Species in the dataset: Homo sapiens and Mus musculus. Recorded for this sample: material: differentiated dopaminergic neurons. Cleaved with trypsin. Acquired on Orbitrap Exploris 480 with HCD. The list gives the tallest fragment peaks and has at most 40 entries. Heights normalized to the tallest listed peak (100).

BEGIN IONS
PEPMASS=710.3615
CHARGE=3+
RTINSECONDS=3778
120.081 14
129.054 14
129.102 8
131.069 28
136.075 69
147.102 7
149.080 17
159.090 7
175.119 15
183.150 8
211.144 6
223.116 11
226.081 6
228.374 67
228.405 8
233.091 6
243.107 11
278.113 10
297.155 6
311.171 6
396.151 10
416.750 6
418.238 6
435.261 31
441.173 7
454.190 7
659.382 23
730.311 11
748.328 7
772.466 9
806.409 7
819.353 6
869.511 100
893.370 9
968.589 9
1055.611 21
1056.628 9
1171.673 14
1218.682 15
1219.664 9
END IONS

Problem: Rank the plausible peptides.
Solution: QNLDYNYYSVPIQIKDR [99%]

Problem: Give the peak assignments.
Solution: y_1 +R (175.119), y_3 +KD (418.238), y_5 +QI (659.382), y_6 +I (772.466), y_7 +P (869.511), y_7 2+ (435.261), y_8 +V (968.589), y_9 +S (1055.611), y_10 +Y (1218.682), b_2 +QN (243.107), b_6 (748.328), b_2-NH3 (226.081), b_4-NH3 (454.190), b_6-H2O (730.311), b_7-H2O (893.370), internal PI-CO (183.150), internal PI (211.144), internal YN (278.113), internal YNY (441.173), imm(Y) (136.075)

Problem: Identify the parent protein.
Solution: Desmocollin-1 (DSC1, Q08554, Homo sapiens), residues 635 to 651.

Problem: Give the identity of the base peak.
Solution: m/z 869.511 represents y_7, namely the last 7 residues (PIQIKDR), charge 1+.

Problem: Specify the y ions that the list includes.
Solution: y1, y3, y5, y6, y7, y8, y9 and y10.